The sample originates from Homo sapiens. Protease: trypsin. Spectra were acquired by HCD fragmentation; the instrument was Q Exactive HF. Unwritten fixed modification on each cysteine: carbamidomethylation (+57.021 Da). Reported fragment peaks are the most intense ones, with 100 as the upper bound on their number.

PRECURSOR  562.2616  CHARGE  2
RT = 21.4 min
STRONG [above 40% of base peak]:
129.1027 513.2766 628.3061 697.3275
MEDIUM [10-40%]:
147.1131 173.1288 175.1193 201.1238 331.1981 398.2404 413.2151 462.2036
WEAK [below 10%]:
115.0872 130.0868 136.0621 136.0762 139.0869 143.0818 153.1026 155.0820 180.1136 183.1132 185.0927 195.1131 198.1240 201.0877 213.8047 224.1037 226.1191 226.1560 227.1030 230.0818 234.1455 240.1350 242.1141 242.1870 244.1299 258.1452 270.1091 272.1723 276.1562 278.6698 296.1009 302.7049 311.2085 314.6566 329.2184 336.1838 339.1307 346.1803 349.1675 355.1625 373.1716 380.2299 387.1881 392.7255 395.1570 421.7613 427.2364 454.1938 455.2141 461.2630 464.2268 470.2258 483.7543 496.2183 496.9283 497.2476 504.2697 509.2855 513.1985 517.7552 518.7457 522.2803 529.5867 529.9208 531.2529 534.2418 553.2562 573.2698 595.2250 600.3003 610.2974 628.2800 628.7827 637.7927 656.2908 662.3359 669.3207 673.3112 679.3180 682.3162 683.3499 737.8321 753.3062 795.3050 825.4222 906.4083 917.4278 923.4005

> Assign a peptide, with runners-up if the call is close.
SLKS(ph)PPGSDR (confidence 0.99)

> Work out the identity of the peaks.
m/z 175.1193: y(1)
m/z 531.2529: y(5)
m/z 628.3061: y(6)
m/z 314.6566: y(6)^2+
m/z 795.3050: y(7)
m/z 923.4005: y(8)
m/z 462.2036: y(8)^2+
m/z 518.7457: y(9)^2+
m/z 201.1238: b(2)
m/z 329.2184: b(3)
m/z 496.2183: b(4)
m/z 610.2974: y(6)-H2O
m/z 697.3275: y(7)-H3PO4
m/z 349.1675: y(7)-H3PO4^2+
m/z 825.4222: y(8)-H3PO4
m/z 413.2151: y(8)-H3PO4^2+
m/z 183.1132: b(2)-H2O
m/z 311.2085: b(3)-H2O
m/z 398.2404: b(4)-H3PO4
m/z 173.1288: a(2)
m/z 513.2766: p-H3PO4^2+
m/z 553.2562: p-H2O^2+
m/z 155.0820: internal-PG
m/z 195.1131: internal-PP
m/z 224.1037: internal-PGS-H2O
m/z 242.1141: internal-PGS
m/z 242.1870: internal-LK
m/z 296.1009: internal-KS(ph)
m/z 454.1938: internal-PPGSD